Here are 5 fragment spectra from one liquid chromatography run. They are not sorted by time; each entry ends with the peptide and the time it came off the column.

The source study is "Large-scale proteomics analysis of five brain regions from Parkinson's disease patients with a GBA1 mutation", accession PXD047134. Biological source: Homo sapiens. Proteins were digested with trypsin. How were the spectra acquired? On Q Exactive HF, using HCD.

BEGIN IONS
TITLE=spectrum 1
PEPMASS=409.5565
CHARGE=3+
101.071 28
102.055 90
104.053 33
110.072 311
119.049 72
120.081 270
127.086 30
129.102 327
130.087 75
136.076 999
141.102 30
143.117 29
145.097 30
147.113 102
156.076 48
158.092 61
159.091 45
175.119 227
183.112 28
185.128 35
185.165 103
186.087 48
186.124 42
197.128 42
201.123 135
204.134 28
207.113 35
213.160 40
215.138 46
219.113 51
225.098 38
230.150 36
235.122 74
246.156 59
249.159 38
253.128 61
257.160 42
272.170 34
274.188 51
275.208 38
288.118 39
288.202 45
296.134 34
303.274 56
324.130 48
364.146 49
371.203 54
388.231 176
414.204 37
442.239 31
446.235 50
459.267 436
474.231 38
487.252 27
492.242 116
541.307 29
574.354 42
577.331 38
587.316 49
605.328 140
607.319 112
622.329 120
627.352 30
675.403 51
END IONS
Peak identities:
120.081 Imm-F
136.076 Imm-Y
158.092 y1-NH3
175.119 y1
186.087 internal-AN
230.150 b2
257.160 y2-NH3
274.188 y2
371.203 y3-NH3
388.231 y3
442.239 y4-NH3
459.267 y4
474.231 b4-H2O
492.242 b4
577.331 a5
587.316 b5-H2O
605.328 b5
622.329 y5
Hits:
  KTFDLYANVR, 99%
RT (min): 86.3

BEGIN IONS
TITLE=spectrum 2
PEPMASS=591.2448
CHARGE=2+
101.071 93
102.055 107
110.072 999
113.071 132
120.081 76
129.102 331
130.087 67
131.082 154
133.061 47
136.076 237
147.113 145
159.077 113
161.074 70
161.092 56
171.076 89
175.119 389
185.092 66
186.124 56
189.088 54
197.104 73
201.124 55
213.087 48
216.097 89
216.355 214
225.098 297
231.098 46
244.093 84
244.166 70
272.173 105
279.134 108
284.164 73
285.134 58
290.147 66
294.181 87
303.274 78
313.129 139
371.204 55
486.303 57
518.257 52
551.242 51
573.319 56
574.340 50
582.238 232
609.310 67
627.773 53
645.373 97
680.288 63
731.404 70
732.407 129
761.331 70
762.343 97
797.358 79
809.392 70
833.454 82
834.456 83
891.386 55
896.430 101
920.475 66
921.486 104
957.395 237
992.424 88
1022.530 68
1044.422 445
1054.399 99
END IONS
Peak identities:
101.071 Imm-Q
110.072 Imm-H
120.081 Imm-F
175.119 y1
197.104 a2
225.098 b2
290.147 y2
582.238 p-H2O++
797.358 y6
957.395 y7
1044.422 y8
Hits:
  HSC(cam)FQTMDR, 99%
RT (min): 35.6

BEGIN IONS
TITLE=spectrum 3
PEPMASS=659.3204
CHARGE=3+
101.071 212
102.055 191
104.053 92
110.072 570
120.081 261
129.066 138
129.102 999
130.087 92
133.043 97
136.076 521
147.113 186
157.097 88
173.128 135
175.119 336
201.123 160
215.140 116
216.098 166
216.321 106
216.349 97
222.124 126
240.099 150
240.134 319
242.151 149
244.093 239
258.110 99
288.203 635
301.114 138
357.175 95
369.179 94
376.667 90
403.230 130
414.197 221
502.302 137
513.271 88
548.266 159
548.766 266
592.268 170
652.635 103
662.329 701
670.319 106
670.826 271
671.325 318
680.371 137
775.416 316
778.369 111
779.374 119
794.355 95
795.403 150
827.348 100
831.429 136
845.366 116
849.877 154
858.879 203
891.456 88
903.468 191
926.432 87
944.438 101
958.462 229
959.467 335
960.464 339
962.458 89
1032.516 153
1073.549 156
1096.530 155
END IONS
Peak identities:
101.071 Imm-Q
102.055 Imm-E
133.043 Imm-C(cam)
157.097 a2
175.119 y1
288.203 y2
357.175 internal-VEQ
403.230 y3
414.197 b4
502.302 y4
662.329 y5
775.416 y6
827.348 b9-H2O
845.366 b9
903.468 y7
926.432 b10-H2O
944.438 b10
1032.516 y8
Hits:
  SPQTN(deam)GTTGVEQIC(cam)VDIR, 90%
RT (min): 109.8

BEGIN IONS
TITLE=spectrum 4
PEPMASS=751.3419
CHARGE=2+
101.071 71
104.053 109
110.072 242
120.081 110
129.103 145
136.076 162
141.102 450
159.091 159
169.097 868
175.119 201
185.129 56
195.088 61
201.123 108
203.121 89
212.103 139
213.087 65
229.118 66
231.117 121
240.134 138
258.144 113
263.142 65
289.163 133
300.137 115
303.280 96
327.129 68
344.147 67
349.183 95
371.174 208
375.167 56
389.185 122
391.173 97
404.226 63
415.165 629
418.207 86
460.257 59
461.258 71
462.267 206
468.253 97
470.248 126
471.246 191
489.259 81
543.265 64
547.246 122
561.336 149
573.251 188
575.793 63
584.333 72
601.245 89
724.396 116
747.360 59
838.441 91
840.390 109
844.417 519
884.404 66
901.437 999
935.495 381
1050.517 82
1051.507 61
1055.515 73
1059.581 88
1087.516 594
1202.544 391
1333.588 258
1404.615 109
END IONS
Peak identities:
104.053 Imm-M
141.102 a2
159.091 Imm-W
169.097 b2
175.119 y1
201.123 internal-SL
289.163 y2
300.137 b3
415.165 b4
418.207 y3
547.246 y4
573.251 a5
601.245 b5
747.360 y6
844.417 y7
884.404 y8-NH3
901.437 y8
1087.516 y9
1202.544 y10
1333.588 y11
1404.615 y12
Hits:
  PAMDWGPSLEENR, 99%
RT (min): 109.7

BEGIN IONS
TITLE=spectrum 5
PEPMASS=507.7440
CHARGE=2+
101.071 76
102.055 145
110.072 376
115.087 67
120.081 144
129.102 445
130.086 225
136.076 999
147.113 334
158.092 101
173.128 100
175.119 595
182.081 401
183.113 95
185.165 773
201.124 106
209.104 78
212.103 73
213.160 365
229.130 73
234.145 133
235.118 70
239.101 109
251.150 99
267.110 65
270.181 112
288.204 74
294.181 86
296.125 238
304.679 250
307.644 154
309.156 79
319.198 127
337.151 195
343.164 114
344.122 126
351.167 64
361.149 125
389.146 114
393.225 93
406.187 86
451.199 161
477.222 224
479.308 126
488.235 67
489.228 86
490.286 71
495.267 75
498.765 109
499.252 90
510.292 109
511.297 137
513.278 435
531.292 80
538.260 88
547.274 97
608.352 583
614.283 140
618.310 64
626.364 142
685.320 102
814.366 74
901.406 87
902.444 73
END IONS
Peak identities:
102.055 Imm-E
110.072 Imm-H
158.092 y1-NH3
173.128 a2
175.119 y1
183.113 b2-H2O
201.124 b2
307.644 y5++
343.164 y6++
406.187 y3
451.199 y8++
477.222 y4
538.260 b5
614.283 y5
685.320 y6
814.366 y7
901.406 y8
Hits:
  LSEAHAAC(cam)R, 99%
RT (min): 48.2